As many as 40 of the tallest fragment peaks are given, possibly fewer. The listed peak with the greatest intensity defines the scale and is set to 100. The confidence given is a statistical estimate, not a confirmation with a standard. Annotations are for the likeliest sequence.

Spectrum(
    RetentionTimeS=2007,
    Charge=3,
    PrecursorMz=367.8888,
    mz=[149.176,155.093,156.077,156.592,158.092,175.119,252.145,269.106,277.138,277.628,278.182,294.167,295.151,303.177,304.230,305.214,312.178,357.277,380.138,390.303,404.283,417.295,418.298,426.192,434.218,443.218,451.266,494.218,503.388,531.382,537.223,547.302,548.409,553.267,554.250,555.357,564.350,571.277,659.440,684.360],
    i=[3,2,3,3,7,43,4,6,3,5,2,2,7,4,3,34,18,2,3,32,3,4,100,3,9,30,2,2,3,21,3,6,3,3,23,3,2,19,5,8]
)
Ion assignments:
m/z 175.119: y1 +R
m/z 303.177: y3 +AG
m/z 434.218: y4 +M
m/z 547.302: y5 +L
m/z 684.360: y6 +H
m/z 418.298: b1 +(+304.21)-I
m/z 555.357: b2 +H
m/z 278.182: b2(2+)
m/z 158.092: y1-NH3
m/z 390.303: a1
m/z 305.214: intact tag
Assignment: (+304.21)-IHLMAGR
Confidence: high, 95%
Modifications: a TMTpro tag on the N-terminus | Mass error: -0.3 ppm | Intensity explained: 57% | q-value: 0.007 | From protein: Putative hydroxypyruvate isomerase (Hyi, Q8R1F5) | Taxon: Mus musculus | Precursor neutral mass: 1100.645 Da

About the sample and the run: The sample derives from Mus musculus. Conditions of this sample: extract: streptavidin-enriched biotinylated proteins; fraction: fraction 10. Digested with trypsin. Which fragmentation method? HCD.